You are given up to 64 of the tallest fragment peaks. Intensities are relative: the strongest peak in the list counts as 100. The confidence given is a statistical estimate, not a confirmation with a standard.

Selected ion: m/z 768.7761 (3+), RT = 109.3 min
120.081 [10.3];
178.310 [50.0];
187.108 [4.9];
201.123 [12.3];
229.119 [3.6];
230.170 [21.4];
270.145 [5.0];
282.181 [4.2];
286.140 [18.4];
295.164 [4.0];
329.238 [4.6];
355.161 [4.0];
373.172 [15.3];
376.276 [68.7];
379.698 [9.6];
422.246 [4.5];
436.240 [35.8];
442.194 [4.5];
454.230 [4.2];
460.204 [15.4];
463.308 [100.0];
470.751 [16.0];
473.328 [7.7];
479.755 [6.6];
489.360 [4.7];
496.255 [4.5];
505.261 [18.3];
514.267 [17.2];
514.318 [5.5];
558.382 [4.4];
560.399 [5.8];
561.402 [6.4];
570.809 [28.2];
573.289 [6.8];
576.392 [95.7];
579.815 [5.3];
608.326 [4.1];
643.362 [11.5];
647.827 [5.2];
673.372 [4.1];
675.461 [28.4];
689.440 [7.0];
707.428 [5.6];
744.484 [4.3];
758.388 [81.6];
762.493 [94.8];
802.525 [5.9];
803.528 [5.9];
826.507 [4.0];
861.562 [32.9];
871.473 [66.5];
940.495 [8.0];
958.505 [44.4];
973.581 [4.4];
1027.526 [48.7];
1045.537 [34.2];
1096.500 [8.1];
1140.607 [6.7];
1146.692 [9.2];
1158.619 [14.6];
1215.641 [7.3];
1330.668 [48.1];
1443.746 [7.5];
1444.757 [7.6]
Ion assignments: 187.108 int. VS, 201.123 int. IS, 229.119 int. DI, 230.170 tag ion, 286.140 int. LGD, 329.238 b1, 373.172 int. SLGD, 376.276 y1, 463.308 y2, 514.318 b3, 558.382 y3-H2O, 576.392 y3, 643.362 b4, 675.461 y4, 744.484 y5-H2O, 758.388 b5, 762.493 y5, 861.562 y6, 871.473 b6, 940.495 b7-H2O, 958.505 b7, 1027.526 b8-H2O, 1045.537 b8, 1140.607 b9-H2O, 1146.692 y9, 1158.619 b9, 1215.641 b10, 1330.668 b11, 1443.746 b12, 1444.757 b12 iso1
Candidate sequences:
1. [TMT6plex]-VANEDISSLGDLVSVLSK[TMT6plex] - 0.99
PTMs: a TMT 6/10/11-plex tag on the N-terminus and a TMT 6/10/11-plex tag on K18
Precursor mass error: +3.2 ppm
Backbone bonds with an ion: 16 of 17
Observed mass: 2303.306 Da
Order taken from the database: A2-N3
Likely also present: [TMT6plex]-SYGLSDEDFSAVIEALK[TMT6plex], charge 3, m/z 768.08; its peaks: 489.360 y2, 560.399 y3, 689.440 y4, 802.525 y5, 1096.500 b8

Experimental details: The sample was taken from Arabidopsis thaliana. The study asks how the phytochromobilin synthase gene HY2 takes part in the salt stress response of Arabidopsis. Seedlings of wild type (Col-4) and the hy2 mutant were treated with 200 mM NaCl or water (mock) for 5 h. Proteins were compared by TMT6-labelled quantitative proteomics with peptide pre-fractionation. Sample details: strain: Col-4; material: seedlings; genotype: wild type; medium: half-strength Murashige and Skoog, 1% sucrose, agar; fraction: 5. Protein cleavage by trypsin. Recorded with HCD fragmentation (instrument: Orbitrap Fusion Lumos).